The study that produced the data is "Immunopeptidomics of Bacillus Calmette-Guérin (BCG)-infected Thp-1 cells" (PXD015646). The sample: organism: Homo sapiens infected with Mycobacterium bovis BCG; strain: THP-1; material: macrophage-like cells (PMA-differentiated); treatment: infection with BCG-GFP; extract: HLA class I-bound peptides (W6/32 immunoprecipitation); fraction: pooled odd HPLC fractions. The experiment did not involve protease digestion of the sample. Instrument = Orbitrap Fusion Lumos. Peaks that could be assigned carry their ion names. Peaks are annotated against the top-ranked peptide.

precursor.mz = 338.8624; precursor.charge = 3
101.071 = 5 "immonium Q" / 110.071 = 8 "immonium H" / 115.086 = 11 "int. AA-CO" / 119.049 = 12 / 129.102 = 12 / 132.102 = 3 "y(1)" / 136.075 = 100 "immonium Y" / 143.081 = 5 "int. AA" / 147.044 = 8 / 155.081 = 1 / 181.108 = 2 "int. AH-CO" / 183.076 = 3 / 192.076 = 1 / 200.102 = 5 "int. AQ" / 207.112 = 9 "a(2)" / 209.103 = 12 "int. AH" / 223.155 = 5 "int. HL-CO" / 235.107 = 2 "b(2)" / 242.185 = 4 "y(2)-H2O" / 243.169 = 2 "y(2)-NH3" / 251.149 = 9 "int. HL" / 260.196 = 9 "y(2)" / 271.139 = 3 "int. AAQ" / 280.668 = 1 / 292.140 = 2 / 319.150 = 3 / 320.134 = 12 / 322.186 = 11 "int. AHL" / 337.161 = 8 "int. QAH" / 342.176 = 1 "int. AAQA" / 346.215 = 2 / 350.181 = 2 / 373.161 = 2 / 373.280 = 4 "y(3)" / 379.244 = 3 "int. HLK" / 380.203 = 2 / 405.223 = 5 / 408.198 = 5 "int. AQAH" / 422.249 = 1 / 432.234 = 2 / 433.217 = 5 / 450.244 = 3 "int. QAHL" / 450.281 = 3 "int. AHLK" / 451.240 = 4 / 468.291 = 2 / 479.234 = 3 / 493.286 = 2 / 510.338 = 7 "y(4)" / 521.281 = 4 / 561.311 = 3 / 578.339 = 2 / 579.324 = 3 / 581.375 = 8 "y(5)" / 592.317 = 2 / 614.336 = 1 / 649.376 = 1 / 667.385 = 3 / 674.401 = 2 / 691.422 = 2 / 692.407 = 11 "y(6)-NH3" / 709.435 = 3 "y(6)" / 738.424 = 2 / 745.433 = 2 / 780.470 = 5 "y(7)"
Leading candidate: YAAQAHLKL
Certainty: firm
Modified residues: none | Formula: C47H75N13O12 | Calculated monoisotopic mass: 1013.5658 Da | Explained intensity: 70% | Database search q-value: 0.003 | Measured neutral mass: 1013.565 Da